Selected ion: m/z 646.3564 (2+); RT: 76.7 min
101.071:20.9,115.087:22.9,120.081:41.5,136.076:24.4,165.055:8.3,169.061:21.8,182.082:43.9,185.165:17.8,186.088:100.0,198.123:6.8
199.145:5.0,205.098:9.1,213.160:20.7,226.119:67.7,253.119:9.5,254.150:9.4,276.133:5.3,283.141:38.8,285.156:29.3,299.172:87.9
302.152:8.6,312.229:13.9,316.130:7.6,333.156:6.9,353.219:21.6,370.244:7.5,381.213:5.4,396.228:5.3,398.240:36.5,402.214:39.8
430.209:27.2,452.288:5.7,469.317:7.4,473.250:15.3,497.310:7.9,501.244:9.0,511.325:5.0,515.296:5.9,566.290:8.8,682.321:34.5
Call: GQLVVIPQGFAY - 99%
Modifications: none
Elemental formula: C62H94N14O16
Calculated monoisotopic mass: 1290.6972 Da
Error: +0.8 ppm
Share of listed intensity explained: 78%
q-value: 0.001
Specificity: one end was not made by the enzyme
Interpreted peaks: 101.071: imm Q; 120.081: imm F; 136.076: imm Y; 169.061: b2-NH3; 182.082: y1; 185.165: int LV-CO; 186.088: b2; 198.123: int PQ-CO; 199.145: int VV; 205.098: int GF; 213.160: int LV; 226.119: int PQ; 253.119: y2; 276.133: int GFA; 283.141: int PQG; 299.172: b3; 312.229: int LVV; 333.156: int QGF; 370.244: a4; 381.213: b4-NH3; 396.228: int IPQG; 398.240: b4; 430.209: int PQGF; 469.317: a5; 497.310: b5; 501.244: int PQGFA; 682.321: y6

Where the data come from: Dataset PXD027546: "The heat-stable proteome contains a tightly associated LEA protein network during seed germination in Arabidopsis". Organism(s): Arabidopsis thaliana. Experimental condition: strain: Col-0; genotype: wild type; extract: heat-stable protein fraction. The proteins underwent trypsin digestion. The spectra come from Q Exactive HF, and fragmentation was by HCD.